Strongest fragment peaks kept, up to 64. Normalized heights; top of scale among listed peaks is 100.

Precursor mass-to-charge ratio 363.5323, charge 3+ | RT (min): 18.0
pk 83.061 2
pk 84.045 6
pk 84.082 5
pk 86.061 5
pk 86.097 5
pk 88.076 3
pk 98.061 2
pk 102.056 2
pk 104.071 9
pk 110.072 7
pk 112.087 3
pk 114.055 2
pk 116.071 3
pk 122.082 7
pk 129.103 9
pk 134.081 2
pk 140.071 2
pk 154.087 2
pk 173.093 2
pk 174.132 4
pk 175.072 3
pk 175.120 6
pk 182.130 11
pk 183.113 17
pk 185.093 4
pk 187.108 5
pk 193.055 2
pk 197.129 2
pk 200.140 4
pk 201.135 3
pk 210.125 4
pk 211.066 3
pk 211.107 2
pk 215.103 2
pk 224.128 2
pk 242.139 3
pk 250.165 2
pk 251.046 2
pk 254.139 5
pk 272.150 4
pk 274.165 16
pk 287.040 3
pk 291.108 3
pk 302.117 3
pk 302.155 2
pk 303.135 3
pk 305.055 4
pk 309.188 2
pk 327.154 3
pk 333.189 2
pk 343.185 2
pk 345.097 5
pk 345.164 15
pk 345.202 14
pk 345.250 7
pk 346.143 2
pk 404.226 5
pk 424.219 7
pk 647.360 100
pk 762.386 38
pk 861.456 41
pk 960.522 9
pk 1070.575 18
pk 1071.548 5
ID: QVVDSRATGR
Certainty: 99%
Formula: C43H77N17O16; Error: +1.5 ppm; Protein match: 3-mercaptopyruvate sulfurtransferase (MPST, P25325); Position in protein: 179-188; Species: Homo sapiens; Order not shown by the fragments: S5-R6, T8-G9
Labelled peaks:
84.045  immonium Q-NH3
112.087  immonium R-NH3
173.093  internal AT
175.120  y1
187.108  internal VD-CO
200.140  a2
210.125  b2-H2O
211.107  b2-NH3
215.103  internal VD
333.189  y3
343.185  b6(2+)
404.226  y4
424.219  b4-H2O
647.360  y6
762.386  y7
861.456  y8
960.522  y9

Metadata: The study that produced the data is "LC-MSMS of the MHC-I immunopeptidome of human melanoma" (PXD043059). Sample from Homo sapiens. Conditions of this sample: extract: MHC class I immunoprecipitated peptides. Digestion enzyme: none used. Measurements were performed with orbitrap as the instrument.